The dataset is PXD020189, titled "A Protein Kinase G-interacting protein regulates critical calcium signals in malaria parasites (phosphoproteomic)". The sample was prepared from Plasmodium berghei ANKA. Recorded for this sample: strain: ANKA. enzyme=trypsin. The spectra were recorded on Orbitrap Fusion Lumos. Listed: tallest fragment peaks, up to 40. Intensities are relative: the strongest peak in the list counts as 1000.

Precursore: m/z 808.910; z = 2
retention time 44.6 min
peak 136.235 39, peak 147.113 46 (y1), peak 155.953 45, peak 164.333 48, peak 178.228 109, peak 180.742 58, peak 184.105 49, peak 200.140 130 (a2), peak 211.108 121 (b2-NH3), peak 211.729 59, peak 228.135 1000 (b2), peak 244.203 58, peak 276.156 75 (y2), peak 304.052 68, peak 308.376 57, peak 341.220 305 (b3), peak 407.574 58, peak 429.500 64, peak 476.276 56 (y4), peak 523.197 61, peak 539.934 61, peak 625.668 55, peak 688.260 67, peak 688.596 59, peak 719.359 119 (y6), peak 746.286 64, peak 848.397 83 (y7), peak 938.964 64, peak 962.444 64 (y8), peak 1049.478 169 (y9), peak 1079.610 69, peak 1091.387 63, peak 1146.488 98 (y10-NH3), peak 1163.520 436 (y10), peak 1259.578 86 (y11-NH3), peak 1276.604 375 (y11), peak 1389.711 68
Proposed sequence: INIINSNENETVEK
Conf.: very strong
Elemental formula: C67H113N19O27 | Monoisotopic mass: 1615.8053 Da | Explained intensity: 70% | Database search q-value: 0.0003 | From protein: glutamate synthase (NADH) (PBANKA_1009500, A0A509AMP0) | Location: 2280-2293 | Organism: Plasmodium berghei | Measured neutral mass: 1615.805 Da | Residues the ladder does not order: I1-N2, N9-E10, T11-V12